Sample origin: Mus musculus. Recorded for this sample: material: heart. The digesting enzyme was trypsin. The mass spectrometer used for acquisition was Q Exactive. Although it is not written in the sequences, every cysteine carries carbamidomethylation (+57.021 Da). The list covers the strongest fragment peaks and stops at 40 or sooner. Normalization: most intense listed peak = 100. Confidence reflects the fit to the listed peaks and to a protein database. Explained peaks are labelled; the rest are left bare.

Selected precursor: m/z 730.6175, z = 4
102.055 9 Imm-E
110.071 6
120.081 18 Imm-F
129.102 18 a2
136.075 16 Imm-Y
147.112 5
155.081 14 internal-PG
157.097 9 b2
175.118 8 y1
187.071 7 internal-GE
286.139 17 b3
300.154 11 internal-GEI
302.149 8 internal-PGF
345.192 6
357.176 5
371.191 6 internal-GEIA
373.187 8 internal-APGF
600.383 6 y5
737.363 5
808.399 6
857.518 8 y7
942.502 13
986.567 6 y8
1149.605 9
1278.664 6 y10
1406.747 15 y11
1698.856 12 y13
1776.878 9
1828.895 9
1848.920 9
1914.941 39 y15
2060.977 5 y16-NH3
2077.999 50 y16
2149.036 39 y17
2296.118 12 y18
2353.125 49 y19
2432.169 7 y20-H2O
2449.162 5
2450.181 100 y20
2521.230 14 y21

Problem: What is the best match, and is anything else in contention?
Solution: VGEIAPGFAYSEYEKEYEKEQALIR, very strong

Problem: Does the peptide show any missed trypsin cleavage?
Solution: 2; cleavage was missed after K15 and K19.

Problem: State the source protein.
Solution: Titin (Ttn, A2ASS6), residues 1204 to 1228.